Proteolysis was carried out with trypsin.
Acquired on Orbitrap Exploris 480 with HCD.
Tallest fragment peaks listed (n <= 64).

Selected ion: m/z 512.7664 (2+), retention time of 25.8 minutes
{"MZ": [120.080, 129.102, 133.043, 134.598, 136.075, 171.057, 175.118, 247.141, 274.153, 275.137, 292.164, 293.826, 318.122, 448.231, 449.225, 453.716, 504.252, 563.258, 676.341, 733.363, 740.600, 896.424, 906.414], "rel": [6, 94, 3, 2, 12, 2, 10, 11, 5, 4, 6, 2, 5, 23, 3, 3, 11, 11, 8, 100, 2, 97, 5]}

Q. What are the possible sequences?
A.
1. KYGLDLC(+57.02)R - 99%

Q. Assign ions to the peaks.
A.
733.363,y6
896.424,y7
448.231,y3
136.075,Imm-Y
504.252,prec-NH3++
563.258,y4
175.118,y1
676.341,y5
292.164,b2
274.153,b2-H2O
318.122,y2-NH3
275.137,b2-NH3
133.043,Imm-C(cam)